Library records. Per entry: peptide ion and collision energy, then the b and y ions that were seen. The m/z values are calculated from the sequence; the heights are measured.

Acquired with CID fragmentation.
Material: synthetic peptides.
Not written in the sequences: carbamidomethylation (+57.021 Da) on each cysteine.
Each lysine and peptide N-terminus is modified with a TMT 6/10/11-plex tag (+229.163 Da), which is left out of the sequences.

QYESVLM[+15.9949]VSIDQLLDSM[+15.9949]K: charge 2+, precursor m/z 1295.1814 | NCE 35
376.276 <6> [y1] / 521.292 <12> [b2] / 610.343 <47> [y3] / 650.335 <47> [b3] / 725.370 <18> [y4] /
737.367 <41> [b4] / 836.435 <82> [b5] / 838.454 <24> [y5] / 949.519 <100> [b6] / 951.538 <18> [y6] /
1079.597 <47> [y7] / 1096.555 <59> [b7] / 1194.624 <41> [y8] / 1195.623 <100> [b8] / 1307.708 <12> [y9] /
1394.740 <76> [y10] / 1395.739 <47> [b10] / 1493.808 <29> [y11] / 1510.766 <59> [b11] / 1638.825 <12> [b12] /
1640.844 <18> [y12] / 1751.909 <12> [b13] / 1753.928 <18> [y13] / 1864.993 <12> [b14] / 1940.028 <6> [y15] /
1980.020 <35> [b15]

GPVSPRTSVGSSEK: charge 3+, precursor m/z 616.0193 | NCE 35
188.642 <3> [y1^2+] / 287.192 <20> [b1] / 296.679 <2> [y3^2+] / 340.195 <1> [y4^2+] / 376.276 <44> [y1] /
384.244 <2> [b2] / 412.253 <35> [b6^2+] / 418.240 <2> [y6^2+] / 462.777 <7> [b7^2+] / 483.313 <28> [b3] /
505.318 <19> [y2] / 506.293 <14> [b8^2+] / 512.280 <2> [y8^2+] / 555.827 <14> [b9^2+] / 570.345 <68> [b4] /
584.338 <32> [b10^2+] / 590.330 <26> [y9^2+] / 592.350 <41> [y3] / 627.854 <10> [b11^2+] / 638.857 <18> [y10^2+] /
667.398 <2> [b5] / 671.370 <13> [b12^2+] / 679.382 <21> [y4] / 682.373 <16> [y11^2+] / 731.907 <6> [y12^2+] /
735.891 <33> [b13^2+] / 736.404 <100> [y5] / 780.433 <84> [y13^2+] / 823.499 <11> [b6] / 835.472 <35> [y6] /
922.504 <16> [y7] / 924.546 <1> [b7] / 1023.552 <19> [y8] / 1462.806 <2> [y12]

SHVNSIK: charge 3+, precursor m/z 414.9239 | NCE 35
227.634 <5> [b2^2+] / 277.168 <10> [b3^2+] / 334.190 <45> [b4^2+] / 345.721 <2> [y4^2+] / 376.276 <100> [y1] /
377.706 <24> [b5^2+] / 434.248 <2> [b6^2+] / 454.261 <43> [b2] / 463.785 <5> [y6^2+] / 489.360 <19> [y2] /
553.330 <12> [b3] / 576.392 <26> [y3] / 690.435 <12> [y4]

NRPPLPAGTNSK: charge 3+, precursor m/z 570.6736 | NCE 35
188.642 <6> [y1^2+] / 232.158 <2> [y2^2+] / 250.661 <6> [b2^2+] / 289.179 <8> [y3^2+] / 299.187 <6> [b3^2+] /
339.703 <44> [y4^2+] / 344.213 <19> [b1] / 347.714 <6> [b4^2+] / 368.214 <4> [y5^2+] / 376.276 <90> [y1] /
404.256 <38> [b5^2+] / 452.258 <90> [y7^2+] / 463.308 <67> [y2] / 488.301 <52> [b7^2+] / 500.314 <44> [b2] /
508.801 <48> [y8^2+] / 516.811 <100> [b8^2+] / 557.327 <44> [y9^2+] / 577.351 <40> [y3] / 597.367 <12> [b3] /
605.853 <62> [y10^2+] / 624.357 <69> [b10^2+] / 667.873 <60> [b11^2+] / 678.398 <48> [y4] / 683.904 <33> [y11^2+] /
694.420 <12> [b4] / 735.420 <88> [y5] / 806.457 <25> [y6] / 807.504 <48> [b5] / 903.510 <98> [y7] /
904.557 <27> [b6] / 975.594 <10> [b7] / 1016.594 <2> [y8] / 1032.615 <4> [b8] / 1113.646 <4> [y9] /
1210.699 <17> [y10]

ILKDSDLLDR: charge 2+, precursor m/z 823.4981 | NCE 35
290.146 <3> [y2] / 343.254 <8> [b1] / 359.690 <1> [y6^2+] / 403.230 <1> [y3] / 456.338 <8> [b2] /
508.331 <1> [b5^2+] / 516.314 <92> [y4] / 565.845 <5> [b6^2+] / 595.833 <4> [y8^2+] / 622.387 <6> [b7^2+] /
631.341 <4> [y5] / 652.375 <9> [y9^2+] / 678.929 <2> [b8^2+] / 718.373 <86> [y6] / 736.442 <58> [b9^2+] /
813.596 <11> [b3] / 833.400 <6> [y7] / 928.623 <90> [b4] / 1015.655 <3> [b5] / 1130.682 <100> [b6] /
1190.658 <2> [y8] / 1243.766 <4> [b7] / 1303.742 <11> [y9] / 1356.850 <3> [b8] / 1471.877 <88> [b9]

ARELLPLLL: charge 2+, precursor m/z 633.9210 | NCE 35
245.186 <4> [y2] / 350.221 <2> [b4^2+] / 406.763 <6> [b5^2+] / 455.323 <27> [y4] / 511.832 <66> [b7^2+] /
568.407 <100> [y5] / 586.351 <2> [b3] / 699.435 <3> [b4] / 812.519 <29> [b5] / 1022.656 <22> [b7] /
1135.740 <3> [b8]

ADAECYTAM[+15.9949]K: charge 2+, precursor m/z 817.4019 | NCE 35
301.207 <11> [b1] / 376.276 <32> [y1] / 416.234 <100> [b2] / 487.271 <13> [b3] / 523.311 <11> [y2] /
574.270 <6> [y7^2+] / 594.348 <23> [y3] / 616.314 <36> [b4] / 667.302 <4> [y9^2+] / 695.396 <17> [y4] /
776.345 <40> [b5] / 858.459 <13> [y5] / 939.408 <17> [b6] / 1018.490 <23> [y6] / 1040.456 <15> [b7] /
1111.493 <21> [b8] / 1147.532 <13> [y7] / 1218.570 <70> [y8] / 1258.528 <13> [b9] / 1333.597 <11> [y9]

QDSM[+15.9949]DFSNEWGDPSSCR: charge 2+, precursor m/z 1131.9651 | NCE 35
358.229 <1> [b1] / 473.256 <13> [b2] / 509.214 <1> [y4] / 560.288 <2> [b3] / 606.266 <100> [y5] /
721.293 <1> [y6] / 778.315 <2> [y7] / 822.350 <11> [b5] / 964.394 <8> [y8] / 969.419 <2> [b6] /
1056.451 <2> [b7] / 1093.437 <3> [y9] / 1170.494 <2> [b8] / 1207.480 <2> [y10] / 1294.512 <2> [y11] /
1299.536 <6> [b9] / 1441.580 <18> [y12] / 1485.615 <2> [b10] / 1542.637 <1> [b11] / 1556.607 <1> [y13] /
1657.664 <47> [b12] / 1790.674 <5> [y15] / 1905.701 <1> [y16]

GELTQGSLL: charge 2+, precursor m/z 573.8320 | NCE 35
245.186 <3> [y2] / 389.239 <2> [y4] / 416.234 <3> [b2] / 517.298 <100> [y5] / 529.318 <6> [b3] /
618.346 <1> [y6] / 630.366 <2> [b4] / 758.425 <2> [b5] / 815.446 <1> [b6] / 902.478 <8> [b7] /
1015.562 <1> [b8]